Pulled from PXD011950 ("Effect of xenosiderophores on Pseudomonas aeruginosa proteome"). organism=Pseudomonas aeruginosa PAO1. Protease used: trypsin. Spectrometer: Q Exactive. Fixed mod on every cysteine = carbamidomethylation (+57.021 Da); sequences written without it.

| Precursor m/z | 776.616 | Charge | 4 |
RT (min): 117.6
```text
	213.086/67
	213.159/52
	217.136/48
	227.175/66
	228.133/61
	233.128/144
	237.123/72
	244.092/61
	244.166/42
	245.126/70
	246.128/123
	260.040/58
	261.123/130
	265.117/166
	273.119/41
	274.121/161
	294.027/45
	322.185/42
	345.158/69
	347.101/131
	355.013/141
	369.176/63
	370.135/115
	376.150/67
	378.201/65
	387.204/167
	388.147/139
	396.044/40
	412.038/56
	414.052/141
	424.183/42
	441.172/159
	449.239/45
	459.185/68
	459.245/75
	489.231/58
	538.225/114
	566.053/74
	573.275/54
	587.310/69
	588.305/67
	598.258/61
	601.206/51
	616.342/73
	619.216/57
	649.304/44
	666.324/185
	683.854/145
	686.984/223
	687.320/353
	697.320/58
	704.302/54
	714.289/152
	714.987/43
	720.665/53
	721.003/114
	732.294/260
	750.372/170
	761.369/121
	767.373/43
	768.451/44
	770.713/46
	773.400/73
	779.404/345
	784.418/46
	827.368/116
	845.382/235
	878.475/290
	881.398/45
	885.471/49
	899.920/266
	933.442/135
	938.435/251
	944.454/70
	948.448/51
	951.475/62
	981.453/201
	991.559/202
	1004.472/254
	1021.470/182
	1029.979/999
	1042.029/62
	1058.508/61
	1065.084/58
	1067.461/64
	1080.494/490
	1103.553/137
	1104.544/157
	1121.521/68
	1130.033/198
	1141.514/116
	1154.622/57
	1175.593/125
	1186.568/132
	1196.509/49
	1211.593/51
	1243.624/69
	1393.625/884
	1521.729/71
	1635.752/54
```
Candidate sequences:
#1 SGGADACLLVTPYYNKPTQEGMYQHFR (very high, 99%)
Modifications: only the fixed ones
Formula: C137H203N37O42S2
Share of listed intensity explained: 66%
From protein: 4-hydroxy-tetrahydrodipicolinate synthase (dapA, Q9I4W3)
Position in protein: 94-120
Organism: Pseudomonas aeruginosa
Residues whose order the peaks leave open: S1-A4, P17-T18, F26-R27
Annotation: y2 (322.185), y3 (459.245), y4 (587.310), y5 (750.372), y6 (881.398), y7 (938.435), y8 (1067.461), y9++ (598.258), y11 (1393.625), y11++ (697.320), y12 (1521.729), y12++ (761.369), y13 (1635.752), y14++ (899.920), y15++ (981.453), y16++ (1029.979), y16+++ (686.984), y17++ (1080.494), y17+++ (720.665), y18++ (1130.033), y19++ (1186.568), b4 (273.119), b5 (388.147), b6 (459.185), b7 (619.216), b8 (732.294), b9 (845.382), b10 (944.454), y16-NH3++ (1021.470), y18-NH3++ (1121.521), b5-H2O (370.135), b6-H2O (441.172), b7-H2O (601.206), b8-H2O (714.289), b9-H2O (827.368), a4 (245.126), a8 (704.302), int. LV (213.159), int. LL (227.175), int. PY-CO (233.128), int. GAD (244.092), int. CL-CO (246.128), int. PY (261.123), int. CL (274.121), int. ACL (345.158), int. DAC (347.101), int. CLL (387.204), int. PYY (424.183), int. PYYN (538.225), int. PYYNK (666.324), y16+++ M+1 (687.320), y17+++ M+1 (721.003)